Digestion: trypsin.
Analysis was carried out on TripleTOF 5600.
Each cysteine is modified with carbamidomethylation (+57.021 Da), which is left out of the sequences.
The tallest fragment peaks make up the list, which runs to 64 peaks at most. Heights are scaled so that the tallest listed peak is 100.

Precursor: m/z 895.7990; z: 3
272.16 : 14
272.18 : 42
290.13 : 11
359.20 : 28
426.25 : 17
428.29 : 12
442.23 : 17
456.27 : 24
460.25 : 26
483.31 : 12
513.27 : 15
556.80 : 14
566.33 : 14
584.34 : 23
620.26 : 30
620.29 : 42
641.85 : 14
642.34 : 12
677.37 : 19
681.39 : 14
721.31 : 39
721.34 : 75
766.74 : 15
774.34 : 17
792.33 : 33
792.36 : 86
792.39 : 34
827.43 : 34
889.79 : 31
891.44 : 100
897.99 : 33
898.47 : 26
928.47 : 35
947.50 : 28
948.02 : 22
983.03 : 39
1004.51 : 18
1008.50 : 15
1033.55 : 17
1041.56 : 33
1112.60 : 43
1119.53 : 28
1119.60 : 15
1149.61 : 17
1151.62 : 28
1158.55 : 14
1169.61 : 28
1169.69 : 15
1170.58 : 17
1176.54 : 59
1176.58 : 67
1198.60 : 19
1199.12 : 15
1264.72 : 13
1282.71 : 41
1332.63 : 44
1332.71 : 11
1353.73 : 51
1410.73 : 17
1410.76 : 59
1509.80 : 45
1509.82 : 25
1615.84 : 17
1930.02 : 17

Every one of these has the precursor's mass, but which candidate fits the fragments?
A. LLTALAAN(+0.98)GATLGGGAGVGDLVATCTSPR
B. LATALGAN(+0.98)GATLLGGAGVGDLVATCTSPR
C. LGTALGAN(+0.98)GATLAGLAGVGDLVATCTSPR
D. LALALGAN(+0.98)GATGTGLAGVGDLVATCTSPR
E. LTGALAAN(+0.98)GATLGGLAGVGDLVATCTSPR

C, i.e. LGTALGAN(+0.98)GATLAGLAGVGDLVATCTSPR.

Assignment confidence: 90%
Peak assignments:
- 272.16: b3
- 272.18: y2
- 359.20: y3
- 428.29: a5
- 442.23: y4-H2O
- 456.27: b5
- 460.25: y4
- 566.33: b7-H2O
- 584.34: b7
- 620.29: y5
- 721.34: y6
- 774.34: y7-H2O
- 792.36: y7
- 827.43: b10
- 889.79: precursor-H2O^3+
- 891.44: y8
- 928.47: b11
- 1004.51: y9
- 1041.56: b12
- 1112.60: b13
- 1119.53: y10
- 1151.62: b14-H2O
- 1158.55: y11-H2O
- 1169.61: b14
- 1176.58: y11
- 1198.60: y26-H2O^2+
- 1199.12: y26-NH3^2+
- 1264.72: b15-H2O
- 1282.71: b15
- 1332.63: y13
- 1353.73: b16
- 1410.76: b17
- 1509.82: b18
- 1930.02: y20